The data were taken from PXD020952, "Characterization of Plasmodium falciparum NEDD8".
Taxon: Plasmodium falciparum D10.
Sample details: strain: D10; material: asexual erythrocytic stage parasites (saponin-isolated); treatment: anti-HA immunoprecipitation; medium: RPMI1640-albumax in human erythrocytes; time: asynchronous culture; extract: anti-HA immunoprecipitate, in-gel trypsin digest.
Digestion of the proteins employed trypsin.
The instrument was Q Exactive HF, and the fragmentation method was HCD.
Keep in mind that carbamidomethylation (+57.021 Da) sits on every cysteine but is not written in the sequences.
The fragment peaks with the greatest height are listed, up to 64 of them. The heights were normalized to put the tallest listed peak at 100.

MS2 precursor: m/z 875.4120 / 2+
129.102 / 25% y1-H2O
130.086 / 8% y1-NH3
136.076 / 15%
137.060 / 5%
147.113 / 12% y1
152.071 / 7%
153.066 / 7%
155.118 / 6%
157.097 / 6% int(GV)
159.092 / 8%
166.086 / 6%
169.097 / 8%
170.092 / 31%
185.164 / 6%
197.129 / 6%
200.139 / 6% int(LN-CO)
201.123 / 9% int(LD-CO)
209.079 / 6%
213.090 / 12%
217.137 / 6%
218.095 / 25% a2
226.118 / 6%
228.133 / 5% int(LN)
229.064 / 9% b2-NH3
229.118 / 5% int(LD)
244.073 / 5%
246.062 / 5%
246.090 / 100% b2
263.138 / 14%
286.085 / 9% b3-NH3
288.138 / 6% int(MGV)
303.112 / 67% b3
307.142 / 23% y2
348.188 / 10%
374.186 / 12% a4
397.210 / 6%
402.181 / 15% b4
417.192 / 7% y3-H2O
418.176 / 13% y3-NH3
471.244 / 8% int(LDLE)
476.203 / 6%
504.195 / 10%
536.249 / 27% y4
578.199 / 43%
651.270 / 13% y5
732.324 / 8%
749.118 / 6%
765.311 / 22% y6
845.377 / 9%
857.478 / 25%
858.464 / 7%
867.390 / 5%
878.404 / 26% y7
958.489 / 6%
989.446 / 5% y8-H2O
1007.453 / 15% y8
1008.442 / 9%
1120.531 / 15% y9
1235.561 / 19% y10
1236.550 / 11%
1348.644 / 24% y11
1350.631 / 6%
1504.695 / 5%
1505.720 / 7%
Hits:
#1 NMGVLDLELNDTQCK (99%)
Molecular formula: C71H120N20O27S2 | Theoretical neutral mass: 1748.8073 Da | Precursor error: +1.2 ppm | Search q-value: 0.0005 | Neutral mass: 1748.809 Da | Residues whose order the peaks leave open: N1-M2, T12-Q13